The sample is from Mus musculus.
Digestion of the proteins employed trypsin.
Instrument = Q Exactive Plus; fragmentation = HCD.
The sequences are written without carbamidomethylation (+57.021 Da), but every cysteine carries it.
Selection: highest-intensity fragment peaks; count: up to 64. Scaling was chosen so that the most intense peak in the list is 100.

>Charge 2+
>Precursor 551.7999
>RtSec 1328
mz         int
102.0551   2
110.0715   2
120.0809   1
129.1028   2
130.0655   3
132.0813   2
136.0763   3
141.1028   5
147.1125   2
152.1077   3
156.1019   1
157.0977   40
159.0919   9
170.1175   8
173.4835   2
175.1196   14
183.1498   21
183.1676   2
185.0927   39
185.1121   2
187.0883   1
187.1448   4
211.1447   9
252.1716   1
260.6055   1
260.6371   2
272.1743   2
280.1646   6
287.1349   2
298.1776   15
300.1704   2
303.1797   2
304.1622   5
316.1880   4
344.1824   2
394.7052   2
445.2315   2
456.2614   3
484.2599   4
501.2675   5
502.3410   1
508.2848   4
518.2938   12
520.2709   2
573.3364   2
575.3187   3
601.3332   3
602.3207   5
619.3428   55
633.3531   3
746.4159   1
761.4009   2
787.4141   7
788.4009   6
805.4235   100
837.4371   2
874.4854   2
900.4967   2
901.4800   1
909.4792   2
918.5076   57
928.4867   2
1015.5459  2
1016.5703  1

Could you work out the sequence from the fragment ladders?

Neutral precursor mass: 1101.585 Da, from m/z 551.7999 at charge 2+.

The y-ion series, read from the C-terminus, with a start of 19.018 (water plus a proton):
y1 175.1196: +156.1018 = R
y2 304.1622: +129.0426 = E
y? 518.2938: +214.1316 = perhaps L/I + T (order unknown)
y? 619.3428: +101.0490 = T
y? 805.4235: +186.0807 = W
y? 918.5076: +113.0841 = L/I
Step from the final y ion to the whole peptide (MH+): 184.08 = perhaps P + S (order unknown)

b series read N-terminus first; origin at a proton (1.007):
b2 185.0927: +184.0854 = perhaps P + S (order unknown)
b3 298.1776: +113.0849 = L/I
b4 484.2599: +186.0823 = W
b? 928.4867: +444.2268 = residues not identified by this step
The whole peptide (MH+ - H2O) lies 156.10 above the last b ion, matching R

These steps get as far as (184.0854 Da)LWT(214.1316 Da)ER, leaving the gaps open. I and L are not distinguished.

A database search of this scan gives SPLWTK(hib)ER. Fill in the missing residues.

- SP: calculated 184.085, observed 184.0854
- K(hib): calculated 214.132, observed 214.1316
Total: 1101.582 Da calculated, 1101.585 Da from the precursor.

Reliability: 90%
Peak identities:
immonium E	102.0551
a2	157.0977
immonium W	159.0919
y1	175.1196
int(PL-CO)	183.1498
b2	185.0927
int(PL)	211.1447
int(LW-CO)	272.1743
b3-H2O	280.1646
y2-NH3	287.1349
b3	298.1776
int(LW)	300.1704
y2	304.1622
int(TK(hib))	316.1880
int(K(hib)E)	344.1824
y5-NH3++	394.7052
int(TK(hib)E)	445.2315
a4	456.2614
b4	484.2599
y3-NH3	501.2675
y7++	508.2848
y3	518.2938
y4-H2O	601.3332
y4-NH3	602.3207
y4	619.3428
y5-H2O	787.4141
y5-NH3	788.4009
y5	805.4235
y6-H2O	900.4967
y6-NH3	901.4800
y6	918.5076
b7	928.4867